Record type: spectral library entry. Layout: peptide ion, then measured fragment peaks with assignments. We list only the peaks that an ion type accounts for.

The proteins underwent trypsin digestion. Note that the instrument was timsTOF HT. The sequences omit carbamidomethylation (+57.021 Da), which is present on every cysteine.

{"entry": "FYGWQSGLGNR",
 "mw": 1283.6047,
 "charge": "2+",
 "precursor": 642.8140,
 "peaks": [[283.145, 0.42, "a2"], [311.135, 0.05, "b2"], [346.185, 0.10, "y3"], [368.160, 0.15, "b3"], [372.164, 0.03, "int GWQ"], [407.171, 0.03, "int YGW"], [450.717, 0.05, "y8-NH3++"], [459.267, 0.07, "y4"], [487.743, 0.12, "y9++"], [516.286, 0.24, "y5"], [526.246, 0.09, "a4"], [535.231, 0.05, "int YGWQ"], [554.245, 0.09, "b4"], [603.323, 0.77, "y6"], [633.806, 0.10, "p-H2O++"], [682.299, 0.06, "b5"], [714.353, 0.17, "y7-NH3"], [731.380, 1.00, "y7"], [769.330, 0.03, "b6"], [900.436, 0.06, "y8-NH3"], [917.463, 0.31, "y8"], [957.455, 0.08, "y9-NH3"], [974.477, 0.10, "y9"], [1137.551, 0.30, "y10"], [1284.611, 0.62, "p"]]}
Confidence: 99%